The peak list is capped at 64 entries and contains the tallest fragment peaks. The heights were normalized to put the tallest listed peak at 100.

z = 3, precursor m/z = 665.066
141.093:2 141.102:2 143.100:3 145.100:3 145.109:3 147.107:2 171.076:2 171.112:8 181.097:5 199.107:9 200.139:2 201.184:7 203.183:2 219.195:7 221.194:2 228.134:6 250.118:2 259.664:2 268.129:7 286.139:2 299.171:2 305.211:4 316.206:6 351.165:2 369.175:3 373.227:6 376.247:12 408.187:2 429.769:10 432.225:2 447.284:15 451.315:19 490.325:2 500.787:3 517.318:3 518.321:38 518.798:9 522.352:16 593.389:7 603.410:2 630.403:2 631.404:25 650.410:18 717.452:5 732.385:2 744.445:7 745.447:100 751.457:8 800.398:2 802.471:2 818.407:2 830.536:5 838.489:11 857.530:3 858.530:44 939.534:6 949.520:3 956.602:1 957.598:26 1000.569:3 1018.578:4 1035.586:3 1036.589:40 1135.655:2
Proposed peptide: [iTRAQ8plex]-AAALNIVPTSTGAAK[iTRAQ8plex] (99%)
Mods: an iTRAQ 8-plex tag on the N-terminus and an iTRAQ 8-plex tag on K15
Chemical formula: C74[13C]14H153N23[15N]2O26
Matched intensity: 82%
Cleavages seen: 14 of 14
Measured neutral mass: 1992.176 Da
Order not fixed by the main ion series: none
Fragment ions:
| m/z | ion |
|---|---|
| 451.315 | y1 |
| 522.352 | y2 |
| 593.389 | y3 |
| 650.410 | y4 |
| 751.457 | y5 |
| 838.489 | y6 |
| 939.534 | y7 |
| 1036.589 | y8 |
| 518.798 | y8++ |
| 1135.655 | y9 |
| 376.247 | b1 |
| 447.284 | b2 |
| 518.321 | b3 |
| 631.404 | b4 |
| 745.447 | b5 |
| 858.530 | b6 |
| 957.598 | b7 |
| 1018.578 | y8-H2O |
| 490.325 | a3 |
| 603.410 | a4 |
| 717.452 | a5 |
| 830.536 | a6 |
| 171.112 | int. PT-CO |
| 181.097 | int. PT-H2O |
| 199.107 | int. PT |
| 200.139 | int. LN-CO |
| 228.134 | int. LN |
| 268.129 | int. PTS-H2O |
| 286.139 | int. PTS |
| 299.171 | int. ALN |
| 305.211 | whole tag |

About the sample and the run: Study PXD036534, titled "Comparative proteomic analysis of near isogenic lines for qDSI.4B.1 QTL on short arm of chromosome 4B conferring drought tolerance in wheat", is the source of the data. Source species: Triticum aestivum. Conditions of this sample: strain: near-isogenic line pair qDSI.4B.1-8; material: flag leaf; time: 7 days after anthesis; fraction: 8. Proteolysis was carried out with trypsin. MS instrument: Q Exactive HF.